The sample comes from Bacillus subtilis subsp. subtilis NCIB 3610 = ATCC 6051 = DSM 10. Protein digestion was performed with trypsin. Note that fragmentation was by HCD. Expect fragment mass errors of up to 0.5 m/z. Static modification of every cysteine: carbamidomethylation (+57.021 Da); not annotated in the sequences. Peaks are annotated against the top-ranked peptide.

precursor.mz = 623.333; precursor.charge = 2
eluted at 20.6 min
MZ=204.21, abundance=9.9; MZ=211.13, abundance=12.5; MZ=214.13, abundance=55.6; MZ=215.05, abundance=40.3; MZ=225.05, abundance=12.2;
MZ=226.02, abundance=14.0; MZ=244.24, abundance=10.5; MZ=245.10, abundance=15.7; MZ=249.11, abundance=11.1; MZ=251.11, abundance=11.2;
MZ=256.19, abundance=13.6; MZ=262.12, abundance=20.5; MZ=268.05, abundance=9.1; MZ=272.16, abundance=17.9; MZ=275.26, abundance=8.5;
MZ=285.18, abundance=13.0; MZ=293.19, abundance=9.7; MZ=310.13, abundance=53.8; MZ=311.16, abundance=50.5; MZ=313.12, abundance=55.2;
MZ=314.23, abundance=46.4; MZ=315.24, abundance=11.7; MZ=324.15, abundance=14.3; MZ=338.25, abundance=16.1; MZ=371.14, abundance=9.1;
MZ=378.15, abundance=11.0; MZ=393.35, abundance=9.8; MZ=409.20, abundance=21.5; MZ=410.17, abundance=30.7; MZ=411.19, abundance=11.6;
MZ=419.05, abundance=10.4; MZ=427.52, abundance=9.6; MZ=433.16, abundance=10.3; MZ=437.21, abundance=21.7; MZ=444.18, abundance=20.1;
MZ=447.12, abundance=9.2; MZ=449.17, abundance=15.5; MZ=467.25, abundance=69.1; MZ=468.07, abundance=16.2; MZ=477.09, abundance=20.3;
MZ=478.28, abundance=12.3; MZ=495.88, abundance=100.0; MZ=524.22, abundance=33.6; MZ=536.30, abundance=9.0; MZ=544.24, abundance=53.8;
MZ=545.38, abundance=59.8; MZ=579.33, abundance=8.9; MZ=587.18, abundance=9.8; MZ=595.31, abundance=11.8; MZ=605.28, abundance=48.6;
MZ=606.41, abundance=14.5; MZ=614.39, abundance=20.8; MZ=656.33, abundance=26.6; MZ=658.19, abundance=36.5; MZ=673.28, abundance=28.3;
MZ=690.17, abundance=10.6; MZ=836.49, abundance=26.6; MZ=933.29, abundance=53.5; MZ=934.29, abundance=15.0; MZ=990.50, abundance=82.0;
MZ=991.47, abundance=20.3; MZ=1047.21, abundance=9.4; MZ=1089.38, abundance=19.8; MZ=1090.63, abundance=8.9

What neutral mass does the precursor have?
That works out to 1244.651 Da: (m/z − 1.00728) × 2.

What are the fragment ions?
y2 (272.16) | y5 (544.24) | y6 (673.28) | y7 (836.49) | y8 (933.29) | y8²⁺ (467.25) | y9 (990.50) | y9²⁺ (495.88) | y10 (1089.38) | y10²⁺ (545.38) | b3 (256.19) | b4 (313.12) | b5 (410.17) | a4 (285.18) | p-H2O²⁺ (614.39) | b5 13C (411.19) | y8 13C (934.29) | y9 13C (991.47)

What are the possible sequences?
* GVVGPYEGSKPR | very high, 99%

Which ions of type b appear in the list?
b3, b4 and b5.

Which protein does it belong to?
DNA translocase SpoIIIE (spoIIIE, P21458), residues 762 to 773.

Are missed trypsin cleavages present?
No, none.